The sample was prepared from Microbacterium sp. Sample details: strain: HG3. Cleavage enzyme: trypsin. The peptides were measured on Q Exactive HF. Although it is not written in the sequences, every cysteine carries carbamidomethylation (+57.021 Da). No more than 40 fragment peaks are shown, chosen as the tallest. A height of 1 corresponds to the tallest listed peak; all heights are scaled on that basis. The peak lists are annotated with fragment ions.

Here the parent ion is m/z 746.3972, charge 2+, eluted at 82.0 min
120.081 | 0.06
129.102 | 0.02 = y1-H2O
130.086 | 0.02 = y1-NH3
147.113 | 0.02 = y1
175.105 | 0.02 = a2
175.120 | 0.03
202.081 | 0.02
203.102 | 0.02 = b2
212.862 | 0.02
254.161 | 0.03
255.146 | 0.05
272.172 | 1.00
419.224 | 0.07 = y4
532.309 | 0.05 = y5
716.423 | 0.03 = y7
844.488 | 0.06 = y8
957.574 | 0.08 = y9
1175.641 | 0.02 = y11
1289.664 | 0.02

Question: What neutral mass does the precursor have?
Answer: (m/z − 1.00728) × 2 = 1490.780 Da.

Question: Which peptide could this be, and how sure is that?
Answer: TTNSMIQAILSGQK
Assignment confidence: 99%